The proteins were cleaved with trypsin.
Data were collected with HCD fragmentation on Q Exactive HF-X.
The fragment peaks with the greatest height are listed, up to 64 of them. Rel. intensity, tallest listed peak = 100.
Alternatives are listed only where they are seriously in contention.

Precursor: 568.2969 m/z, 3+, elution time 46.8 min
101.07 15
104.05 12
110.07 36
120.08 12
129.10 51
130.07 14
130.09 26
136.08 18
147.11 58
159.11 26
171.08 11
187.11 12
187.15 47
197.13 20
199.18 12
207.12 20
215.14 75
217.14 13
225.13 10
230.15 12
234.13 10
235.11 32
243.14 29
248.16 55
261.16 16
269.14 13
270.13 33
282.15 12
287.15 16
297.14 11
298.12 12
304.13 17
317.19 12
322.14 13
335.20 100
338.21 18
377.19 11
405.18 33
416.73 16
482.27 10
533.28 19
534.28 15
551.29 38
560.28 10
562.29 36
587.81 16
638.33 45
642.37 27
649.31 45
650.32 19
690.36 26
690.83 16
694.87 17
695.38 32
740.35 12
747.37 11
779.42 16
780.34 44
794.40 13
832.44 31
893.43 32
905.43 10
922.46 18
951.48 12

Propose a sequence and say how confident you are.
QWLTDNIHQYGSLK
Est. probability: 99%
Competing matches: none

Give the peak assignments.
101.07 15 a1
104.05 12 n/a
110.07 36 immonium H
120.08 12 n/a
129.10 51 y1-H2O
130.07 14 n/a
130.09 26 y1-NH3
136.08 18 immonium Y
147.11 58 y1
159.11 26 n/a
171.08 11 n/a
187.11 12 n/a
187.15 47 n/a
197.13 20 n/a
199.18 12 n/a
207.12 20 n/a
215.14 75 n/a
217.14 13 n/a
225.13 10 n/a
230.15 12 n/a
234.13 10 n/a
235.11 32 n/a
243.14 29 n/a
248.16 55 n/a
261.16 16 n/a
269.14 13 n/a
270.13 33 n/a
282.15 12 n/a
287.15 16 a2
297.14 11 b2-H2O
298.12 12 b2-NH3
304.13 17 n/a
317.19 12 n/a
322.14 13 n/a
335.20 100 n/a
338.21 18 n/a
377.19 11 n/a
405.18 33 n/a
416.73 16 y7++
482.27 10 n/a
533.28 19 n/a
534.28 15 n/a
551.29 38 n/a
560.28 10 n/a
562.29 36 p-H2O+++
587.81 16 y10++
638.33 45 y11++
642.37 27 n/a
649.31 45 n/a
650.32 19 b10++
690.36 26 n/a
690.83 16 n/a
694.87 17 y12++
695.38 32 y6
740.35 12 b6-H2O
747.37 11 n/a
779.42 16 n/a
780.34 44 n/a
794.40 13 n/a
832.44 31 y7
893.43 32 n/a
905.43 10 n/a
922.46 18 n/a
951.48 12 n/a

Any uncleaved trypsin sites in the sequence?
None were missed.

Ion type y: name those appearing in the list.
y1, y6, y7, y10, y11 and y12.

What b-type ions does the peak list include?
b10.

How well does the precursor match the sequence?
The mass error is +12.6 ppm, as the calculated m/z is 568.2898.